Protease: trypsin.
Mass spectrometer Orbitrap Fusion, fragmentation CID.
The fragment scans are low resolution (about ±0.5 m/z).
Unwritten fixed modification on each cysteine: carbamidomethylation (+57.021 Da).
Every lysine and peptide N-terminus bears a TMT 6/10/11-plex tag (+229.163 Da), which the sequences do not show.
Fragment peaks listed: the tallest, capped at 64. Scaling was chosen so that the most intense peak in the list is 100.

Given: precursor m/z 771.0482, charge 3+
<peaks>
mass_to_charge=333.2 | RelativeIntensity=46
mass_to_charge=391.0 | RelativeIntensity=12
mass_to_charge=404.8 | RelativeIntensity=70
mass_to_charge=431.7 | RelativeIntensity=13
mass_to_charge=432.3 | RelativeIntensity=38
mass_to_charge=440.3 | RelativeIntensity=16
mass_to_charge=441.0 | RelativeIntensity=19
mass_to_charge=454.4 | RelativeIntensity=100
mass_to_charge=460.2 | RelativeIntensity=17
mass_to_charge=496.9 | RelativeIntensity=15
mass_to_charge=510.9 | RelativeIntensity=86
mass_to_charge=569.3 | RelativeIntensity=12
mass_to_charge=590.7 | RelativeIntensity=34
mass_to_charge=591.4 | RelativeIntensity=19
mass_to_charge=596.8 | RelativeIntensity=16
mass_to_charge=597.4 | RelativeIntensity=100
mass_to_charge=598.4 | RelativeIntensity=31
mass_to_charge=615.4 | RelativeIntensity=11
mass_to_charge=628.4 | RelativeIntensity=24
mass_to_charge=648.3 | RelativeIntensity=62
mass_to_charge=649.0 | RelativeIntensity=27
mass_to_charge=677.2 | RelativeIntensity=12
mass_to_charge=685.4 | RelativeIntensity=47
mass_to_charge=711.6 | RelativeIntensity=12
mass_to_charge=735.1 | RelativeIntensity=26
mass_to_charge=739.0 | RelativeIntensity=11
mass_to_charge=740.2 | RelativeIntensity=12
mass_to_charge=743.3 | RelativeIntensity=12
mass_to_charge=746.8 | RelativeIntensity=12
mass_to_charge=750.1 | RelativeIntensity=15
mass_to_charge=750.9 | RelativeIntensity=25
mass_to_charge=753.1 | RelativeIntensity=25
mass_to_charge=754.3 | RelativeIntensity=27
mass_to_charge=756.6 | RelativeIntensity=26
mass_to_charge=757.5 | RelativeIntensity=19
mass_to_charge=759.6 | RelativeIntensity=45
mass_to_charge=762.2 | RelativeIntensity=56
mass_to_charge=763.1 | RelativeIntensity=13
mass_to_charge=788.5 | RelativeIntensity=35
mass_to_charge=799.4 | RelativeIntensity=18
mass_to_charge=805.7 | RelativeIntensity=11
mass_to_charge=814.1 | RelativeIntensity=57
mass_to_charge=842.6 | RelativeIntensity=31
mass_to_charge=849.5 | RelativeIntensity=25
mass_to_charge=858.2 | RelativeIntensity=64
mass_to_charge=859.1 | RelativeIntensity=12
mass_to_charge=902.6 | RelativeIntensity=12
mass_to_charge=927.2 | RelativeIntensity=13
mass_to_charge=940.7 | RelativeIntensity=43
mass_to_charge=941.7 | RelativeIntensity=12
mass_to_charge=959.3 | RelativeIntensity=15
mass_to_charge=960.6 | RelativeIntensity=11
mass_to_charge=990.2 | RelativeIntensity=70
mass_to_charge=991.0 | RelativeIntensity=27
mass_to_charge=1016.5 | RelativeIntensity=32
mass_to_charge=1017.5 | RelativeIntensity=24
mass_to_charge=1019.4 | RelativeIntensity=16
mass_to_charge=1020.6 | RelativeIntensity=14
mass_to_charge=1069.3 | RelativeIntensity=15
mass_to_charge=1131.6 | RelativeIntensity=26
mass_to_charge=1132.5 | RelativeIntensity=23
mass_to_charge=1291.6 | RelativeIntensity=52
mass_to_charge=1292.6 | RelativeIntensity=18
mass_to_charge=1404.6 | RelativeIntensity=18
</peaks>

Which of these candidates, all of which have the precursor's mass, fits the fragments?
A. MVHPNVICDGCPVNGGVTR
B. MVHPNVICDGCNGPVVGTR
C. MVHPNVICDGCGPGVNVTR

The answer is MVHPNVICDGCNGPVVGTR, option B. The number of matched b and y ions is 21 for A, 26 for B and 18 for C.

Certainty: 99%
Annotated peaks: y3 = 333.2 | b5++ = 404.8 | y4 = 432.3 | b6++ = 454.4 | b2 = 460.2 | b7++ = 510.9 | a3 = 569.3 | b8++ = 590.7 | b3 = 597.4 | b3 13C = 598.4 | y6 = 628.4 | b9++ = 648.3 | y7 = 685.4 | y14-H2O++ = 743.3 | y8 = 799.4 | b12++ = 814.1 | b13++ = 842.6 | y16++ = 858.2 | b15++ = 940.7 | b16++ = 990.2 | y10 = 1016.5 | y10 13C = 1017.5 | b18++ = 1069.3 | y11 = 1131.6 | y11 13C = 1132.5 | y12 = 1291.6 | y12 13C = 1292.6 | y13 = 1404.6